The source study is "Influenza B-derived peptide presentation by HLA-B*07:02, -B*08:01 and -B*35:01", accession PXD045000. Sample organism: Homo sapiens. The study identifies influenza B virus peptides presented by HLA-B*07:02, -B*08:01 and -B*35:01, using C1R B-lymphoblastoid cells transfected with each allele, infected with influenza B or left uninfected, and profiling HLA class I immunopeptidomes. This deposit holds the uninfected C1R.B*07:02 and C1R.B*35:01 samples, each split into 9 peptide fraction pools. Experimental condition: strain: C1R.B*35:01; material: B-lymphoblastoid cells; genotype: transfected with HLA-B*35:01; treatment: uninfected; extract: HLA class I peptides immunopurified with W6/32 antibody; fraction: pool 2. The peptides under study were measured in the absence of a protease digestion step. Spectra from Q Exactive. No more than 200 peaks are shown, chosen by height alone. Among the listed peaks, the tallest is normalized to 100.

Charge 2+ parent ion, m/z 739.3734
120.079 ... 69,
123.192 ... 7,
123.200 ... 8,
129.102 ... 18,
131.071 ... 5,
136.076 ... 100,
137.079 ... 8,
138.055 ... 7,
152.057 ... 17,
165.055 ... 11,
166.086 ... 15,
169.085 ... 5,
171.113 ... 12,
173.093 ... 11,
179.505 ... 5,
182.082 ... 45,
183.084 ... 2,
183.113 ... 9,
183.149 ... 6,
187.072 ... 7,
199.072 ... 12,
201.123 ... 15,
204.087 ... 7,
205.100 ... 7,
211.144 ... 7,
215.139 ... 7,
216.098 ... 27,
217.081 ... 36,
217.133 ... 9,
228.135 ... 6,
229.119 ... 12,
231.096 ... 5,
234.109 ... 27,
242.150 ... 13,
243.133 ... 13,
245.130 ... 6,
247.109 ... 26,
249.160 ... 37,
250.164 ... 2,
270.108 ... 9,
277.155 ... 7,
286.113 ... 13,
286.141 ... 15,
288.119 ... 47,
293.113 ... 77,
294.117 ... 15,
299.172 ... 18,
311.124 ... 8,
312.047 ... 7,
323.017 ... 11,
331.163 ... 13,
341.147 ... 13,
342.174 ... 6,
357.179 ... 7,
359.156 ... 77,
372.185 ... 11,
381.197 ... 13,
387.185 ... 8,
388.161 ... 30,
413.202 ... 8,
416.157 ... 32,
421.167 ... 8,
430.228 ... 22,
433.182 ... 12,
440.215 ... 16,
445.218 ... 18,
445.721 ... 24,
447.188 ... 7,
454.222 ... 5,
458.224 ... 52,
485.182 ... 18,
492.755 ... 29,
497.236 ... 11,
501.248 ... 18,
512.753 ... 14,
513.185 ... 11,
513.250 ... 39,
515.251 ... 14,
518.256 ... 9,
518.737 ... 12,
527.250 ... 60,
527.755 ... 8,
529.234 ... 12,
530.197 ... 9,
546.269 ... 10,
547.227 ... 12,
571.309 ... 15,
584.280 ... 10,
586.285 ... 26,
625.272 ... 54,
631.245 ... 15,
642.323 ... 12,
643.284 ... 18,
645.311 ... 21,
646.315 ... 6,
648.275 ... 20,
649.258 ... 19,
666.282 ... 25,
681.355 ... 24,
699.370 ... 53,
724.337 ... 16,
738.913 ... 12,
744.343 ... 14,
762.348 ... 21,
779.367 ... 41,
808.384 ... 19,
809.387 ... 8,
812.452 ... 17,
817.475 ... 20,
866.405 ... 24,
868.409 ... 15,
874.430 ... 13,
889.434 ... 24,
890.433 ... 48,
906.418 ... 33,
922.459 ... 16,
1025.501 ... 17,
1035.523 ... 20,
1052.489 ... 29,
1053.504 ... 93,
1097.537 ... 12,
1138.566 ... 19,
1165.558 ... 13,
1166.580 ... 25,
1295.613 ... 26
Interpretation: ATDAVQILGGNGFNT (firm, 99%)
PTMs: none | Theoretical neutral mass: 1476.7209 Da | Intensity explained: 31% | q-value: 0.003 | Protein match: Medium-chain specific acyl-CoA dehydrogenase, mitochondrial (ACADM, P11310) | Position in protein: 369-383 | Organism: Homo sapiens | Measured neutral mass: 1476.732 Da | Residues the ladder does not order: A1-T2, G9-F13, N14-T15
Peak labels: 234.109 [y2], 666.282 [y7], 779.367 [y8], 173.093 [b2], 288.119 [b3], 359.156 [b4], 458.224 [b5], 586.285 [b6], 699.370 [b7], 812.452 [b8], 216.098 [y2-H2O], 217.081 [y2-NH3], 421.167 [y4-NH3], 648.275 [y7-H2O], 649.258 [y7-NH3], 762.348 [y8-NH3], 270.108 [b3-H2O], 341.147 [b4-H2O], 440.215 [b5-H2O], 681.355 [b7-H2O], 331.163 [a4], 430.228 [a5], 228.135 [internal LGG], 286.113 [internal GGNG], 286.141 [internal DAV], 299.172 [internal AVQ], 387.185 [internal TDAV], 433.182 [internal NGFN], 120.079 [immonium F]